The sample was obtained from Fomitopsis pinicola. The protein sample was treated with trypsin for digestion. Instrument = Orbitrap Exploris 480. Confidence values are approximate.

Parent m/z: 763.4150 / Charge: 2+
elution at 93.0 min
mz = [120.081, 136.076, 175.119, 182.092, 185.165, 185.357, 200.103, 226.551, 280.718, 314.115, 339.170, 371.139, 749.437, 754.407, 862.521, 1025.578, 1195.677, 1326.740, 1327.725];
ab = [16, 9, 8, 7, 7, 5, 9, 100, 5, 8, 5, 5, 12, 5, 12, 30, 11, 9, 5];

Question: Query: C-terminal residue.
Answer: R (arginine).

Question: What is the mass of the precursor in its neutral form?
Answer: That works out to 1524.815 Da: (m/z − 1.00728) × 2.

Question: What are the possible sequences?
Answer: QAMGIYLTNFLVR
Assignment confidence: 99%

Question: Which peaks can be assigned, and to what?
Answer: 1025.578 y8; 120.081 immonium F; 862.521 y7; 749.437 y6; 1195.677 y10; 136.076 immonium Y; 1326.740 y11; 200.103 b2; 175.119 y1; 314.115 b3-NH3; 182.092 b2-H2O; 371.139 b4-NH3; 754.407 parent-H2O++